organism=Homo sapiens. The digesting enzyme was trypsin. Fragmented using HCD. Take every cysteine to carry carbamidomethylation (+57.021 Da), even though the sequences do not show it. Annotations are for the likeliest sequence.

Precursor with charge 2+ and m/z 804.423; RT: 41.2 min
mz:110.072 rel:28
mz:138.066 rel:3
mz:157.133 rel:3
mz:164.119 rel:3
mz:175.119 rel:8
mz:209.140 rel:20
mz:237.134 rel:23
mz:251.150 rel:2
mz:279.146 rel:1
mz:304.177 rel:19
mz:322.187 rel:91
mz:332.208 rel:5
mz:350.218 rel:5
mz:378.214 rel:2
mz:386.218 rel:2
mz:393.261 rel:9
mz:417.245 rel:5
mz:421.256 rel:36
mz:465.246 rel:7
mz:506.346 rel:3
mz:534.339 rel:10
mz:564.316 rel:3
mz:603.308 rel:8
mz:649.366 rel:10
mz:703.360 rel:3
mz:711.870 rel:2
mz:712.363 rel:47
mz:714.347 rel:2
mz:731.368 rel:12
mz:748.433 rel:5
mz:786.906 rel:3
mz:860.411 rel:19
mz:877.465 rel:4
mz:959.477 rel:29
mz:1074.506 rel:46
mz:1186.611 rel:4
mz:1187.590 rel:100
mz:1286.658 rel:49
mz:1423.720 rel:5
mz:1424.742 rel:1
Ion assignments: 175.119 [y1 +R], 417.245 [y3 +LE], 603.308 [y5 +GQ(deam)], 731.368 [y6 +Q], 860.411 [y7 +E], 959.477 [y8 +V], 1074.506 [y9 +D], 1187.590 [y10 +L], 1286.658 [y11 +V], 1423.720 [y12 +H], 712.363 [y12++], 322.187 [b3 +AIH], 421.256 [b4 +V], 534.339 [b5 +L], 649.366 [b6 +D], 748.433 [b7 +V], 714.347 [y6-NH3], 703.360 [y12-H2O++], 304.177 [b3-H2O], 157.133 [a2], 393.261 [a4], 506.346 [a5], 209.140 [int. HV-CO], 237.134 [int. HV], 251.150 [int. IH], 350.218 [int. IHV], 465.246 [int. HVLD], 110.072 [imm H]
Interpretation: AIHVLDVEQGQ(deam)LER (almost certain)
Modified residues: deamidation on Q11; Protein: WD repeat-containing protein 55 (WDR55, Q9H6Y2); Location: 107-120; Protein's organism: Homo sapiens; Observed mass: 1606.831 Da